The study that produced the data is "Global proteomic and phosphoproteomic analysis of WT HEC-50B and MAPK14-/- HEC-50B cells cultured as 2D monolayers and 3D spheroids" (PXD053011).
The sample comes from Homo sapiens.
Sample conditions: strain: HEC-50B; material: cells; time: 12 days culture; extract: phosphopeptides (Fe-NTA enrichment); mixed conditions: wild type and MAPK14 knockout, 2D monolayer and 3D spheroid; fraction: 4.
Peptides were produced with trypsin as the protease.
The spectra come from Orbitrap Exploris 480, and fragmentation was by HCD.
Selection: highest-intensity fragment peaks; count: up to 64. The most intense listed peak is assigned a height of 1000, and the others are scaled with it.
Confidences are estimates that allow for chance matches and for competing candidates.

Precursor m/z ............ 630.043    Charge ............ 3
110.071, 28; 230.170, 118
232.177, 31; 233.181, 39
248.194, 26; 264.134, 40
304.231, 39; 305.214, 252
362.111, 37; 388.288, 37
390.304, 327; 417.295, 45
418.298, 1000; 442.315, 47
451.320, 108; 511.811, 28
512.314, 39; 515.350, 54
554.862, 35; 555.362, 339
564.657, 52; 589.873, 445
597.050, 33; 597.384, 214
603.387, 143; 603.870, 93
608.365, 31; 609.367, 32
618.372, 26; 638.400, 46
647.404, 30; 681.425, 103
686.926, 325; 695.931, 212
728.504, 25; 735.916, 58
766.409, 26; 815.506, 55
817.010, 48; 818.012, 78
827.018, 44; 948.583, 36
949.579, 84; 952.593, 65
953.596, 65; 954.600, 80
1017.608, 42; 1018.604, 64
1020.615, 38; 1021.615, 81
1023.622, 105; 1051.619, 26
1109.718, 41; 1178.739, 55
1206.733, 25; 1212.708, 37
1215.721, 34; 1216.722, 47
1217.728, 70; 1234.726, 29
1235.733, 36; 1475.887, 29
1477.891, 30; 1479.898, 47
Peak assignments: [(451.320, "y1 +K[TMTpro]"), (442.315, "y2^2 +K[TMTpro]"), (1109.718, "y4 +PE"), (555.362, "y4^2"), (735.916, "y7^2 +PPS[Phospho]"), (418.298, "b1 +[TMTpro]-L"), (515.350, "b2 +P"), (1178.739, "y5-H3PO4"), (589.873, "y5-H3PO4^2"), (638.400, "y6-H3PO4^2"), (686.926, "y7-H3PO4^2"), (681.425, "b4-H3PO4"), (390.304, "a1"), (597.384, "precursor-H3PO4^3"), (362.111, "int. PPS[Phospho]"), (305.214, "whole tag")]
Suggested sequence: [TMTpro]-LPPS[Phospho]PEK[TMTpro]K[TMTpro]
Chance of being right: 99%
Could also be: none found
Mods: a TMTpro tag on the N-terminus, phosphorylation on S4, a TMTpro tag on K7 and a TMTpro tag on K8
Backbone bonds with an ion: 5 of 7
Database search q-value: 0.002
From protein: Microtubule-associated protein 4 (MAP4, P27816)
Order not fixed by the main ion series: P3-S4, P5-E6